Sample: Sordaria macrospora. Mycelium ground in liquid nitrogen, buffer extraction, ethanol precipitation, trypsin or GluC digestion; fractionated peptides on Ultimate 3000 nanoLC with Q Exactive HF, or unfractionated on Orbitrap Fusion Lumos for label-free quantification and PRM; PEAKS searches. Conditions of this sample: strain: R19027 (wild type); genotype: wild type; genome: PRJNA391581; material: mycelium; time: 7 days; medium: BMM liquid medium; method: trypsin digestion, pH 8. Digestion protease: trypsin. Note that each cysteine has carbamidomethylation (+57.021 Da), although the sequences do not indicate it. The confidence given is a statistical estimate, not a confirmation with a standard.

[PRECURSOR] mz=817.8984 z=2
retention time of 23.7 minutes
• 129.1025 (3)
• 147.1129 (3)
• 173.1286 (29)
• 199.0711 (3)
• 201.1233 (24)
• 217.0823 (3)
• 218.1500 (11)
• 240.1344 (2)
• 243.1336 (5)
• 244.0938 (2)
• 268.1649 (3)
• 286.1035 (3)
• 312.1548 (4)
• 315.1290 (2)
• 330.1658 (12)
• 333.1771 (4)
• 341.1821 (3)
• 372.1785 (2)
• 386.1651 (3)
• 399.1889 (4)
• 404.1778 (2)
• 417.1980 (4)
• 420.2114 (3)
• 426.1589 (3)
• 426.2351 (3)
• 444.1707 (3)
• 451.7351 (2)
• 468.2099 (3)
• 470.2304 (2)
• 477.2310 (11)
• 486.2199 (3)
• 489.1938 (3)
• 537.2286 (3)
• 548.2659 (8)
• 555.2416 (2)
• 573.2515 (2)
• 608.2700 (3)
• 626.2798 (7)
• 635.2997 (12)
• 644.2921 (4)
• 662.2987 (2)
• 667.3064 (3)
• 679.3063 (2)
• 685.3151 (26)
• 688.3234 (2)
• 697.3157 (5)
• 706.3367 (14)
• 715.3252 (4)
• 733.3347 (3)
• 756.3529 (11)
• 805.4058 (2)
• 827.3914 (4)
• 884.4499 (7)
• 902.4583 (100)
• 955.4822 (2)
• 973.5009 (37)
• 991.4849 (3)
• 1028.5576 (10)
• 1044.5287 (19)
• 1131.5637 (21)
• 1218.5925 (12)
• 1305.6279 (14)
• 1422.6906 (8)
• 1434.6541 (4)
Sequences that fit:
1. SLESSSAAPVASAGSN(deam)AK (prob. 0.99)
Calculated monoisotopic mass: 1633.7795 Da; Precursor mass error: +1.7 ppm; Protein match: HECT-type E3 ubiquitin transferase (SMACR_06263, A0A8S8ZDN5); Protein positions: 221-238; Species: Sordaria macrospora; Residues the ladder does not order: S1-L2
Ions assigned:
• 129.1025 (3) (y1-H2O)
• 147.1129 (3) (y1)
• 173.1286 (29) (a2)
• 199.0711 (3) (int ES-H2O)
• 201.1233 (24) (b2)
• 217.0823 (3) (int ES)
• 218.1500 (11) (y2)
• 240.1344 (2) (int AAP)
• 243.1336 (5) (int LE)
• 244.0938 (2) (unassigned)
• 268.1649 (3) (int APV)
• 286.1035 (3) (unassigned)
• 312.1548 (4) (b3-H2O)
• 315.1290 (2) (unassigned)
• 330.1658 (12) (b3)
• 333.1771 (4) (y3)
• 341.1821 (3) (unassigned)
• 372.1785 (2) (unassigned)
• 386.1651 (3) (unassigned)
• 399.1889 (4) (b4-H2O)
• 404.1778 (2) (unassigned)
• 417.1980 (4) (b4)
• 420.2114 (3) (y4)
• 426.1589 (3) (unassigned)
• 426.2351 (3) (int PVASA)
• 444.1707 (3) (unassigned)
• 451.7351 (2) (y10++)
• 468.2099 (3) (unassigned)
• 470.2304 (2) (unassigned)
• 477.2310 (11) (y5)
• 486.2199 (3) (b5-H2O)
• 489.1938 (3) (unassigned)
• 537.2286 (3) (unassigned)
• 548.2659 (8) (y6)
• 555.2416 (2) (unassigned)
• 573.2515 (2) (b6-H2O)
• 608.2700 (3) (unassigned)
• 626.2798 (7) (unassigned)
• 635.2997 (12) (y7)
• 644.2921 (4) (b7-H2O)
• 662.2987 (2) (b7)
• 667.3064 (3) (unassigned)
• 679.3063 (2) (unassigned)
• 685.3151 (26) (unassigned)
• 688.3234 (2) (y8-H2O)
• 697.3157 (5) (unassigned)
• 706.3367 (14) (y8)
• 715.3252 (4) (b8-H2O)
• 733.3347 (3) (b8)
• 756.3529 (11) (unassigned)
• 805.4058 (2) (y9)
• 827.3914 (4) (unassigned)
• 884.4499 (7) (y10-H2O)
• 902.4583 (100) (y10)
• 955.4822 (2) (y11-H2O)
• 973.5009 (37) (y11)
• 991.4849 (3) (unassigned)
• 1028.5576 (10) (unassigned)
• 1044.5287 (19) (y12)
• 1131.5637 (21) (y13)
• 1218.5925 (12) (y14)
• 1305.6279 (14) (y15)
• 1422.6906 (8) (unassigned)
• 1434.6541 (4) (unassigned)